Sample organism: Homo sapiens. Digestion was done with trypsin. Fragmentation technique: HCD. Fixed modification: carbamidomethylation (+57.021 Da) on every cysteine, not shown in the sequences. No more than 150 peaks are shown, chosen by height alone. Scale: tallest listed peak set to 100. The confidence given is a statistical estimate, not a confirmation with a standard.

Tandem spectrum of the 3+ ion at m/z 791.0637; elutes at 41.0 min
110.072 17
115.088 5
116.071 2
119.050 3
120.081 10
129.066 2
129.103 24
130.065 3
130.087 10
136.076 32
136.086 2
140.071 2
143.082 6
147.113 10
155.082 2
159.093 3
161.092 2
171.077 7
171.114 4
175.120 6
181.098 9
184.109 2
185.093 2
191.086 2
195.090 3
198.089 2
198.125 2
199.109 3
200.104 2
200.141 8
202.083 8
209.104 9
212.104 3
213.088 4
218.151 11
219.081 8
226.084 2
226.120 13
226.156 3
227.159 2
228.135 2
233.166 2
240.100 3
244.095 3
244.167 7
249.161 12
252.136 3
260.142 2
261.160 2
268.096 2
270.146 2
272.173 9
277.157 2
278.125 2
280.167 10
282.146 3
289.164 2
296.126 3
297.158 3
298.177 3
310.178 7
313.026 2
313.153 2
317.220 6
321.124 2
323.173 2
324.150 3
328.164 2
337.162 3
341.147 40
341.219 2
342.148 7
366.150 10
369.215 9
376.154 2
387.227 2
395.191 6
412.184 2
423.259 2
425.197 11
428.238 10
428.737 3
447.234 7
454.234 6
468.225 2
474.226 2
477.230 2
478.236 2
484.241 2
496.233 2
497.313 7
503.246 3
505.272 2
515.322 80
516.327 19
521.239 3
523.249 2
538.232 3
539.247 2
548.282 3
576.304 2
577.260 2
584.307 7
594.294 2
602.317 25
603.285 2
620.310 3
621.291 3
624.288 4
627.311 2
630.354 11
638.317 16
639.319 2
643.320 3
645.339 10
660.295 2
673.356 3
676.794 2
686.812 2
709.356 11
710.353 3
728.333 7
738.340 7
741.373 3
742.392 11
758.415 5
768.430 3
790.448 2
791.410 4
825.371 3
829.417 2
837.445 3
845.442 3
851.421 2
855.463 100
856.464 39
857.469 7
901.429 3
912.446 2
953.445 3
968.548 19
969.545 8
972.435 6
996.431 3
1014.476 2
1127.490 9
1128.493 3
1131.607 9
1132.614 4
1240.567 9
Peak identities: 147.11 (y(1)+ +K), 218.15 (y(2)+ +A), 317.22 (y(3)+ +V), 515.32 (y(5)+ +PT), 630.35 (y(6)+ +D), 758.42 (y(7)+ +Q), 855.46 (y(8)+ +P), 428.24 (y(8)++), 968.55 (y(9)+ +L), 1131.61 (y(10)+ +Y), 425.20 (b(3)+ +TWH), 496.23 (b(4)+ +A), 624.29 (b(5)+ +Q), 620.31 (b(11)++), 129.10 (y(1)-H2O+), 130.09 (y(1)-NH3+), 200.14 (y(2)-H2O+), 497.31 (y(5)-H2O+), 249.16 (y(5)-H2O++), 741.37 (y(7)-NH3+), 837.45 (y(8)-H2O+), 454.23 (b(8)-H2O++), 260.14 (a(2)+), 171.11 (internal VA), 181.10 (internal PT-H2O), 185.09 (internal DP-CO), 198.13 (internal PQ-CO), 199.11 (internal PT), 200.10 (internal AQ), 202.08 (internal SN), 209.10 (internal HA), 213.09 (internal DP), 226.12 (internal PQ), 228.14 (internal NL), 244.10 (internal QD), 277.16 (internal LY), 280.17 (internal PTV-H2O), 298.18 (internal PTV), 324.15 (internal WH), 337.16 (internal HAQ), 341.15 (internal PQD), 369.22 (internal PTVA), 478.24 (internal SNLY), 523.25 (internal WHAQ), 539.25 (internal PQDPT), 638.32 (internal PQDPTV), 110.07 (immonium H), 136.08 (immonium Y), 159.09 (immonium W), 342.15 (internal PQD iso1), 428.74 (y(8)++ iso1), 516.33 (y(5)+ iso1), 639.32 (internal PQDPTV iso1), 856.46 (y(8)+ iso1), 857.47 (y(8)+ iso2), 969.55 (y(9)+ iso1), 1132.61 (y(10)+ iso1)
Candidate sequences: {"TWHAQISTSNLYLPQDPTVAK with an M+1 precursor": "low, 60%", "TWHAQISTSN[+0.9840]LYLPQDPTVAK": "very low, 25%"}
Probably co-isolated: SMFLSTAATAPPSSSK, charge 2, m/z 791.90; its peaks: 219.08 (b(2)+), 366.15 (b(3)+), 602.32 (y(6)+), 673.36 (y(7)+), 845.44 (y(9)+)